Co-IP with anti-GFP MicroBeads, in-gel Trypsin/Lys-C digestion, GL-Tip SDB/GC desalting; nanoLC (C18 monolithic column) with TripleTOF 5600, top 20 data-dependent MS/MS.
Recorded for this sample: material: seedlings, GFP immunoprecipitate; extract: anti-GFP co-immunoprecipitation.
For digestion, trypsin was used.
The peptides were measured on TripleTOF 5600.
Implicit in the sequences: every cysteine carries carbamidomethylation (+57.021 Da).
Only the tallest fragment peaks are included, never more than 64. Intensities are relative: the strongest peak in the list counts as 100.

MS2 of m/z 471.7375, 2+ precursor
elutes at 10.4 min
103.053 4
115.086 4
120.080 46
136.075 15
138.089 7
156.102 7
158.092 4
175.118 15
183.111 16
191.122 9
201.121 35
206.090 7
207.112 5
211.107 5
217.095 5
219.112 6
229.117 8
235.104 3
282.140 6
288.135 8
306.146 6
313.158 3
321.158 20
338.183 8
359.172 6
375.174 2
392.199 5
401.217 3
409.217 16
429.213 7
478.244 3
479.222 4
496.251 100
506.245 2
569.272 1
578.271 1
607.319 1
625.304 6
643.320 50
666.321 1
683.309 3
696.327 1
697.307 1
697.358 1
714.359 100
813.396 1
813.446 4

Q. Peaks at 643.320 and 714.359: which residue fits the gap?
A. Between the peaks lies a gap of 71.039, matching alanine (A), for which the residue mass is 71.037.

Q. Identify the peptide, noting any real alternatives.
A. EVAFSAYR 0.99

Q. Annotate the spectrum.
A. y1 (175.118); y2 (338.183); y3 (409.217); y4 (496.251); y5 (643.320); y6 (714.359); b2 (229.117); y1-NH3 (158.092); y2-NH3 (321.158); y3-NH3 (392.199); y4-H2O (478.244); y4-NH3 (479.222); y5-H2O (625.304); y5-H2O²⁺ (313.158); b2-H2O (211.107); b3-H2O (282.140); b4-H2O (429.213); a2 (201.121); int. AF (219.112); int. AFS-H2O (288.135); int. AFS (306.146); F immonium (120.080); Y immonium (136.075)

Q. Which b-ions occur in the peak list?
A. b2.

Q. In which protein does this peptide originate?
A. DExH-box ATP-dependent RNA helicase DExH14 (BRR2C, Q9FNQ1), residues 159 to 166 (shared; other genes: 3).

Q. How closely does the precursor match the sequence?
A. -0.2 ppm, based on a calculated m/z of 471.7376.

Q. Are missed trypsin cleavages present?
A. No, none.